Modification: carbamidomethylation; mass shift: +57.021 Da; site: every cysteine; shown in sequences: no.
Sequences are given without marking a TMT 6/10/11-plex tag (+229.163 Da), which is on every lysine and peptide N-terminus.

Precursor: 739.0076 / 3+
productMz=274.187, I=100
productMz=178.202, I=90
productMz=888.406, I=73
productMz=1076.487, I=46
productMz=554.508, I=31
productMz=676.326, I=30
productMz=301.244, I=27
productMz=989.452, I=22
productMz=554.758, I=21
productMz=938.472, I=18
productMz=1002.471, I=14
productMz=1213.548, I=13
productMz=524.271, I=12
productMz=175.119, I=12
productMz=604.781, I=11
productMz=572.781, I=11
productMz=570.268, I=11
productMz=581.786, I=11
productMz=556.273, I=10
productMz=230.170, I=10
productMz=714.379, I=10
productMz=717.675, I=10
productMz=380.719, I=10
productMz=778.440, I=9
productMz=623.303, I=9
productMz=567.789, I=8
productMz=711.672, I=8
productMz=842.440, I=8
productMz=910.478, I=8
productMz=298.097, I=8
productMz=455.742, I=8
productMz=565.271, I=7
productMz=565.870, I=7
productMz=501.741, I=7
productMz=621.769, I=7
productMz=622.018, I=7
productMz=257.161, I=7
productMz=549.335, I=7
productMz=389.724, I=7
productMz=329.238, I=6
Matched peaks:
175.119: y1
274.187: y2
676.326: y6
888.406: y8
989.452: y9
1076.487: y10
1213.548: y11
329.238: b1
714.379: b4
842.440: b5
1002.471: b6
501.741: b6 2+
570.268: b7 2+
257.161: y2-NH3
549.335: b3-CH4SO
778.440: b5-CH4SO
938.472: b6-CH4SO
604.781: b8-H2O 2+
301.244: a1
717.675: parent-CH4SO 3+
298.097: internal CH
230.170: tag ion
First choice: VM[+15.9949]HTQCHSTPDSAEDVR
Conf.: 99%
Error: +0.6 ppm | Intensity explained: 63% | Bonds covered: 10 of 16 | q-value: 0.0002 | Taxon: Mus musculus | Measured neutral mass: 2214.001 Da

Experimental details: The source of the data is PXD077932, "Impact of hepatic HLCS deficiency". Sample: Mus musculus. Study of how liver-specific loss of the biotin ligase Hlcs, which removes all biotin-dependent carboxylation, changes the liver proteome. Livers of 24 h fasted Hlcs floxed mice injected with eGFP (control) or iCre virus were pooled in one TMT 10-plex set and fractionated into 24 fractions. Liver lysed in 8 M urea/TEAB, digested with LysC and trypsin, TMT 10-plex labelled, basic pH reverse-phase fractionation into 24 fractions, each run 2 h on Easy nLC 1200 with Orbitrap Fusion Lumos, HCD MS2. Experimental condition: run type: fraction series; material: liver; genotype: Hlcs floxed; time: 24 h fasted; tmt mix: eGFP-injected control and iCre-injected Hlcs liver knockout; fraction: 6. Digestion was done with trypsin. Recorded with HCD fragmentation (instrument: Orbitrap Fusion Lumos).